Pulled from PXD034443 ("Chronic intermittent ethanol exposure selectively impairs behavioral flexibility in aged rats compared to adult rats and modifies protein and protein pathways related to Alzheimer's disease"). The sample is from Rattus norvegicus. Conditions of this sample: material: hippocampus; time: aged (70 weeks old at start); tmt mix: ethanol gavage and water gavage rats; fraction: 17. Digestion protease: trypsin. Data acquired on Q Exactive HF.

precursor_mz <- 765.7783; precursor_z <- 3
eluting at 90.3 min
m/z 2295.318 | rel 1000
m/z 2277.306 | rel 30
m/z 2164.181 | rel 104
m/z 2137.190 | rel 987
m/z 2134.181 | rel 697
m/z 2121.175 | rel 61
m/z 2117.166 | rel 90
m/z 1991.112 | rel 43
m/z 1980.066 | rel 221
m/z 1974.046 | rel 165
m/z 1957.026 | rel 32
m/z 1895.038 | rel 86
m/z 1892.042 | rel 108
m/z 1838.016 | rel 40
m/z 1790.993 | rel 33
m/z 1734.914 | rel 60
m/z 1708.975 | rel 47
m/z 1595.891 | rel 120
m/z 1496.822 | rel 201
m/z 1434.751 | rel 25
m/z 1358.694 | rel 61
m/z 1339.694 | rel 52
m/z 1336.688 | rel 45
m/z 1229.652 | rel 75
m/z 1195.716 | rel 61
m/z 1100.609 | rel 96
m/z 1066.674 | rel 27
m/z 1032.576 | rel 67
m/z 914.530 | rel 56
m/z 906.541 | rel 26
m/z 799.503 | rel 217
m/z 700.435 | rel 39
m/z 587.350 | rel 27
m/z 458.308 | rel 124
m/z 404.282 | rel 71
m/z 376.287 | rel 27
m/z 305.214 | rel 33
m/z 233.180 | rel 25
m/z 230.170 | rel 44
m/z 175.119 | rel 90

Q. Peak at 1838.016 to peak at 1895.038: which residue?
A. The gap is 57.022, which matches glycine (G), residue mass 57.021.

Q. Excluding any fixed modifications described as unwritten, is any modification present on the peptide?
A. Reportable modification: yes; a TMTpro tag on the N-terminus and a TMTpro tag on K3.

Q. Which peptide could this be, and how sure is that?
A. (tmtpro)-VTK(tmtpro)EEWDVIEGLIR
Estimated probability: 99%

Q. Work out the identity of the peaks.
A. 175.119 y1 | 305.214 whole tag | 376.287 a1 | 404.282 b1 | 458.308 y4 | 587.350 y5 | 700.435 y6 | 799.503 y7 | 914.530 y8 | 1066.674 b4 | 1100.609 y9 | 1195.716 b5 | 1229.652 y10 | 1358.694 y11 | 1496.822 b7 | 1595.891 b8 | 1708.975 b9 | 1790.993 y12 | 1838.016 b10 | 1892.042 y13 | 1895.038 b11 | 1991.112 b12-NH3 | 2295.318 p

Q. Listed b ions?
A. b1, b4, b5, b7, b8, b9, b10 and b11.

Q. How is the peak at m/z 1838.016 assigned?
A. Peak m/z 1838.016 -> b10: the first 10 residues (VTKEEWDVIE), charge 1+.

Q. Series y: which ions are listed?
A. y1, y4, y5, y6, y7, y8, y9, y10, y11, y12 and y13.

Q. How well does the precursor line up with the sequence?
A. 0.0 ppm, based on a calculated m/z of 765.7783.